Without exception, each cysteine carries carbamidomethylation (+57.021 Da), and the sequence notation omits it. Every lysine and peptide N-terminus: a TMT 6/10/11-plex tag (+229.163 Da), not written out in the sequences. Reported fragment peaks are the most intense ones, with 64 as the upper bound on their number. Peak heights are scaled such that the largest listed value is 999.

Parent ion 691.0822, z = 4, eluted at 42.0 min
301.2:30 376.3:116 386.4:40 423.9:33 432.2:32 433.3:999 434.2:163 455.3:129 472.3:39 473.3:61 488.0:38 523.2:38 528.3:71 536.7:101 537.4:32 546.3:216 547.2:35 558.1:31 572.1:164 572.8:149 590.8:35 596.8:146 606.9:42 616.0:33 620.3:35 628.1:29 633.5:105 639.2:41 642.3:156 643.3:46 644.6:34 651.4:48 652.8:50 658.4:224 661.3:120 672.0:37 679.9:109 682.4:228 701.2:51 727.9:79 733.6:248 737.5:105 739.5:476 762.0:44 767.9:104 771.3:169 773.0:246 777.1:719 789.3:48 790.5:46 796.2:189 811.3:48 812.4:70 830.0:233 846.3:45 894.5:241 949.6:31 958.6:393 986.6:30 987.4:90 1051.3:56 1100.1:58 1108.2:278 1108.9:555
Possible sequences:
* RDSLGAY[Phospho]ASQDANEQGQDLGK (confidence 65%)
* RDS[Phospho]LGAYASQDANEQGQDLGK (confidence 30%)
Source protein: 182 kDa tankyrase-1-binding protein (TNKS1BP1, Q9C0C2)
Position in protein: 891-911
Precursor neutral mass: 2760.300 Da
Peak annotations for the leading candidate: 376.3 -> y1; 433.3 -> y2; 434.2 -> y2 iso1; 473.3 -> a2; 536.7 -> b7++; 546.3 -> y3; 547.2 -> y3 iso1; 572.1 -> b8++; 616.0 -> b9++; 661.3 -> y4; 679.9 -> b10++; 737.5 -> b11++; 773.0 -> b12++; 789.3 -> y5; 812.4 -> b6-NH3; 830.0 -> b13++; 846.3 -> y6; 894.5 -> b14++; 958.6 -> b15++; 987.4 -> b16++; 1108.9 -> b18++

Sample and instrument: Taxon: Homo sapiens. Sample conditions: strain: HEK293T; material: cells; extract: phosphopeptide enrichment (Fe-NTA); fraction: 4. Proteolytic enzyme: trypsin. How were the spectra acquired? On Orbitrap Fusion Lumos, using CID. MS2 resolution: low (0.5 m/z tolerance).